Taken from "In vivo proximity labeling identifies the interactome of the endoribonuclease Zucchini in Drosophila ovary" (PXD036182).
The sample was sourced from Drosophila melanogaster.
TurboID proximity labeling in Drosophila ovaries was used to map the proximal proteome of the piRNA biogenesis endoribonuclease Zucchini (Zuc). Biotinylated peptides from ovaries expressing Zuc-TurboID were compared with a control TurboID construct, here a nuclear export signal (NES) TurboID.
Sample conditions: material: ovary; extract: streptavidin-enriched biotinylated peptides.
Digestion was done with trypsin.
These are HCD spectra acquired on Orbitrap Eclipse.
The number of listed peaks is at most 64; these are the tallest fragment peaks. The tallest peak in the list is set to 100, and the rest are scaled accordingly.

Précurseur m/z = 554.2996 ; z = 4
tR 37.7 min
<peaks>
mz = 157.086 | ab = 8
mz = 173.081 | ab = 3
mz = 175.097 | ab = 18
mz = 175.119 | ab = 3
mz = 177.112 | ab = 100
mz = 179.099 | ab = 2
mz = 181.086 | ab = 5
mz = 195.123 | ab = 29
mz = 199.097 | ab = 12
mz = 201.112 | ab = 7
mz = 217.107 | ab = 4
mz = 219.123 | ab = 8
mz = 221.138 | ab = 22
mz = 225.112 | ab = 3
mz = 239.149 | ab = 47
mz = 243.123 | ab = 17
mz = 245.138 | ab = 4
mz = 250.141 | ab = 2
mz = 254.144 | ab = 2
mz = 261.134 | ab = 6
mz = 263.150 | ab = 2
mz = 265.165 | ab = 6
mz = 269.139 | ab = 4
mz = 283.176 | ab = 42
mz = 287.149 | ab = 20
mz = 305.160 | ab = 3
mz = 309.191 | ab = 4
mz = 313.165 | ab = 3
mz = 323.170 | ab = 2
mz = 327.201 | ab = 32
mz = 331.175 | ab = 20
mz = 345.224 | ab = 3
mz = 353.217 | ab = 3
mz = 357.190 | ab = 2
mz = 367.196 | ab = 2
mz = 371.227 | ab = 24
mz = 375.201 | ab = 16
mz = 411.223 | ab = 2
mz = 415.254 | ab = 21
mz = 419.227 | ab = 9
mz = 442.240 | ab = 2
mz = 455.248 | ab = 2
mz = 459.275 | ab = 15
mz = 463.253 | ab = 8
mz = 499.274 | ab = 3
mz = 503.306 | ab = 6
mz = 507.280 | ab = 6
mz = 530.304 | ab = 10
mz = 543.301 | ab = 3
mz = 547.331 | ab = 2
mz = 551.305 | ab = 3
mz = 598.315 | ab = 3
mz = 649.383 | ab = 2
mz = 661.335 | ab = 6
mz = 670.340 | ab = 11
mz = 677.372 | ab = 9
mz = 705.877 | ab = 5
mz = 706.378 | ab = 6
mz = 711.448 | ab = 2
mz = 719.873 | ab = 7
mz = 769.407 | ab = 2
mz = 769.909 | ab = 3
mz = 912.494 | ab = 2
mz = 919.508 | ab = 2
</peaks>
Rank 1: AVVDQRLHFESGVVFANGIR
Reliability: 90%
Modified residues: none
Elemental formula: C99H156N30O28
Theoretical neutral mass: 2213.1705 Da
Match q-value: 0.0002
Protein: RE21095p (GstE6, Q7JZM3)
Organism: Drosophila melanogaster
Measured neutral mass: 2213.169 Da
Peaks accounted for:
b12²⁺ 670.340
y5 530.304
y6 677.372
b13²⁺ 719.873
b12-H2O²⁺ 661.335
b14²⁺ M+1 769.909
y1 175.119
b10²⁺ 598.315
y3 345.224
b8 919.508
b14²⁺ 769.407
y4-NH3 442.240
b4-H2O 367.196